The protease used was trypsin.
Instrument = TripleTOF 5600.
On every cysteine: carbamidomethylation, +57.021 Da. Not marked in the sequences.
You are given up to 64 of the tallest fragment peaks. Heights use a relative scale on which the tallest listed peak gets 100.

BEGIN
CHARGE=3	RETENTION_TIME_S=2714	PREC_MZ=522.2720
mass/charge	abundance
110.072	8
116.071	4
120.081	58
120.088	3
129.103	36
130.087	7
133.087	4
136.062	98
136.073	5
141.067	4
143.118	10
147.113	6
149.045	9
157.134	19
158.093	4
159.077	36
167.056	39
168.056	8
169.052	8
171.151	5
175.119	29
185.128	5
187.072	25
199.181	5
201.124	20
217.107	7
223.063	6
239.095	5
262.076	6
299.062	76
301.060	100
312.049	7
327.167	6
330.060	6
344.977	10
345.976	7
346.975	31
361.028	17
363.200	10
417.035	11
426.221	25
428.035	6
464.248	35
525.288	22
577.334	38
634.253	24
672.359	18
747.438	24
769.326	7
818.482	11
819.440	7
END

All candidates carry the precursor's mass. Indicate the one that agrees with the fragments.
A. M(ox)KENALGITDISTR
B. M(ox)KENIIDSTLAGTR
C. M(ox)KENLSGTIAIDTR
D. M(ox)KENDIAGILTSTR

The peptide is M(ox)KENDIAGILTSTR (D). b and y ions matched to peaks: 2 for A, 1 for B, 1 for C and 7 for D.

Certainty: 0.99
Fragment matches:
ion	m/z
y1-NH3	158.093
y1	175.119
y3	363.200
y4	464.248
y5	577.334
b5	634.253
y7	747.438
y8	818.482